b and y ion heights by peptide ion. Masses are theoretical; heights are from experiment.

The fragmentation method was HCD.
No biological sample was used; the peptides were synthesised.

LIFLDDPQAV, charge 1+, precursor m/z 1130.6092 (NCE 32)
{"mz": 118.086, "i": 2} "y1", {"mz": 227.175, "i": 39} "b2", {"mz": 317.182, "i": 7} "y3", {"mz": 374.244, "i": 37} "b3", {"mz": 414.235, "i": 100} "y4"
{"mz": 487.328, "i": 5} "b4", {"mz": 529.262, "i": 8} "y5", {"mz": 602.355, "i": 7} "b5", {"mz": 717.382, "i": 10} "b6", {"mz": 757.373, "i": 2} "y7"
{"mz": 904.441, "i": 3} "y8", {"mz": 942.493, "i": 4} "b8", {"mz": 1013.530, "i": 6} "b9"

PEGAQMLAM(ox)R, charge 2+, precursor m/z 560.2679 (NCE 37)
{"mz": 175.119, "i": 24} "y1", {"mz": 227.103, "i": 100} "b2", {"mz": 284.124, "i": 49} "b3", {"mz": 322.154, "i": 4} "y2", {"mz": 355.161, "i": 16} "b4"
{"mz": 383.191, "i": 6} "y6++", {"mz": 393.191, "i": 12} "y3", {"mz": 483.220, "i": 6} "b5", {"mz": 506.276, "i": 16} "y4", {"mz": 614.260, "i": 4} "b6"
{"mz": 637.316, "i": 19} "y5", {"mz": 765.375, "i": 12} "y6", {"mz": 836.412, "i": 4} "y7", {"mz": 893.433, "i": 34} "y8", {"mz": 1022.476, "i": 22} "y9"

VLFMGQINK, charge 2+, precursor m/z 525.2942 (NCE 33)
{"mz": 147.113, "i": 5} "y1", {"mz": 213.160, "i": 52} "b2", {"mz": 261.156, "i": 29} "y2", {"mz": 345.684, "i": 1} "y6++", {"mz": 360.228, "i": 9} "b3"
{"mz": 374.240, "i": 18} "y3", {"mz": 419.218, "i": 2} "y7++", {"mz": 502.298, "i": 4} "y4", {"mz": 559.320, "i": 55} "y5", {"mz": 676.349, "i": 1} "b6"
{"mz": 690.360, "i": 51} "y6", {"mz": 837.429, "i": 100} "y7", {"mz": 950.513, "i": 15} "y8"

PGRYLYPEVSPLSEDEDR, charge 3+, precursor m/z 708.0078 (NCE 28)
{"mz": 175.119, "i": 13} "y1", {"mz": 290.146, "i": 4} "y2", {"mz": 375.700, "i": 9} "b6++", {"mz": 419.188, "i": 8} "y3", {"mz": 424.227, "i": 20} "b7++"
{"mz": 432.191, "i": 3} "y7++", {"mz": 480.717, "i": 100} "y8++", {"mz": 488.748, "i": 64} "b8++", {"mz": 524.233, "i": 34} "y9++", {"mz": 534.215, "i": 9} "y4"
{"mz": 538.282, "i": 34} "b9++", {"mz": 581.798, "i": 26} "b10++", {"mz": 587.330, "i": 10} "b5", {"mz": 630.325, "i": 9} "b11++", {"mz": 663.258, "i": 13} "y5"
{"mz": 686.815, "i": 11} "y12++", {"mz": 750.393, "i": 39} "b6", {"mz": 863.374, "i": 24} "y7", {"mz": 960.427, "i": 100} "y8", {"mz": 976.489, "i": 46} "b8"
{"mz": 1047.459, "i": 46} "y9", {"mz": 1075.557, "i": 25} "b9", {"mz": 1146.527, "i": 11} "y10", {"mz": 1162.589, "i": 29} "b10", {"mz": 1275.570, "i": 4} "y11"

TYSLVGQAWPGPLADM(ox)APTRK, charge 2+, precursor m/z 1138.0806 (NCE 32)
{"mz": 147.113, "i": 3} "y1", {"mz": 265.118, "i": 6} "b2", {"mz": 352.150, "i": 12} "b3", {"mz": 465.234, "i": 7} "b4", {"mz": 501.314, "i": 4} "y4"
{"mz": 564.303, "i": 4} "b5", {"mz": 635.335, "i": 7} "y12++", {"mz": 719.387, "i": 13} "y6", {"mz": 820.420, "i": 7} "b8", {"mz": 834.414, "i": 4} "y7"
{"mz": 1006.025, "i": 4} "y19++", {"mz": 1006.499, "i": 4} "b9", {"mz": 1172.609, "i": 14} "y11", {"mz": 1269.662, "i": 100} "y12", {"mz": 1455.741, "i": 19} "y13"
{"mz": 1526.778, "i": 14} "y14"

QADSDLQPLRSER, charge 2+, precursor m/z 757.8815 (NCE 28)
{"mz": 175.119, "i": 27} "y1", {"mz": 200.103, "i": 2} "b2", {"mz": 391.194, "i": 2} "y3", {"mz": 443.249, "i": 2} "y7++", {"mz": 499.791, "i": 100} "y8++"
{"mz": 517.189, "i": 7} "b5", {"mz": 557.304, "i": 3} "y9++", {"mz": 600.820, "i": 100} "y10++", {"mz": 630.273, "i": 3} "b6", {"mz": 658.334, "i": 8} "y11++"
{"mz": 693.852, "i": 3} "y12++", {"mz": 998.574, "i": 7} "y8", {"mz": 1340.644, "i": 11} "b12"

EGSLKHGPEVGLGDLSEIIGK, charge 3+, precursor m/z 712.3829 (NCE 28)
{"mz": 147.113, "i": 9} "y1", {"mz": 187.071, "i": 4} "b2", {"mz": 204.134, "i": 43} "y2", {"mz": 274.103, "i": 6} "b3", {"mz": 317.218, "i": 25} "y3"
{"mz": 387.187, "i": 2} "b4", {"mz": 403.711, "i": 2} "b8++", {"mz": 430.302, "i": 10} "y4", {"mz": 468.233, "i": 16} "b9++", {"mz": 515.282, "i": 2} "b5"
{"mz": 517.767, "i": 23} "b10++", {"mz": 522.800, "i": 3} "y10++", {"mz": 546.278, "i": 22} "b11++", {"mz": 551.311, "i": 3} "y11++", {"mz": 559.345, "i": 6} "y5"
{"mz": 600.845, "i": 1} "y12++", {"mz": 602.820, "i": 27} "b12++", {"mz": 631.330, "i": 7} "b13++", {"mz": 646.377, "i": 28} "y6", {"mz": 652.341, "i": 3} "b6"
{"mz": 688.844, "i": 22} "b14++", {"mz": 709.363, "i": 6} "b7", {"mz": 713.893, "i": 7} "y14++", {"mz": 742.404, "i": 3} "y15++", {"mz": 745.386, "i": 9} "b15++"
{"mz": 759.461, "i": 19} "y7", {"mz": 788.902, "i": 4} "b16++", {"mz": 806.416, "i": 2} "b8", {"mz": 810.933, "i": 9} "y16++", {"mz": 853.423, "i": 18} "b17++"
{"mz": 874.488, "i": 21} "y8", {"mz": 874.981, "i": 6} "y17++", {"mz": 909.965, "i": 13} "b18++", {"mz": 931.509, "i": 100} "y9", {"mz": 931.523, "i": 100} "y18++"
{"mz": 935.458, "i": 7} "b9", {"mz": 966.507, "i": 5} "b19++", {"mz": 975.039, "i": 4} "y19++", {"mz": 995.018, "i": 2} "b20++", {"mz": 1003.549, "i": 2} "y20++"
{"mz": 1034.526, "i": 5} "b10", {"mz": 1044.594, "i": 14} "y10", {"mz": 1091.548, "i": 7} "b11", {"mz": 1101.615, "i": 43} "y11", {"mz": 1200.683, "i": 8} "y12"
{"mz": 1204.632, "i": 2} "b12", {"mz": 1426.779, "i": 1} "y14"

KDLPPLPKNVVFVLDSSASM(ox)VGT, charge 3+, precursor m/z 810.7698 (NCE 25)
{"mz": 120.066, "i": 58} "y1", {"mz": 177.087, "i": 25} "y2", {"mz": 244.129, "i": 16} "b2", {"mz": 276.155, "i": 27} "y3", {"mz": 357.213, "i": 38} "b3"
{"mz": 510.223, "i": 9} "y5", {"mz": 551.835, "i": 17} "b10++", {"mz": 601.369, "i": 26} "b11++", {"mz": 664.403, "i": 71} "b6", {"mz": 674.903, "i": 27} "b12++"
{"mz": 724.437, "i": 62} "b13++", {"mz": 780.979, "i": 32} "b14++", {"mz": 838.493, "i": 60} "b15++", {"mz": 882.009, "i": 15} "b16++", {"mz": 925.525, "i": 41} "b17++"
{"mz": 961.043, "i": 50} "b18++", {"mz": 1004.559, "i": 24} "b19++", {"mz": 1078.077, "i": 100} "b20++", {"mz": 1127.611, "i": 36} "b21++", {"mz": 1156.122, "i": 13} "b22++"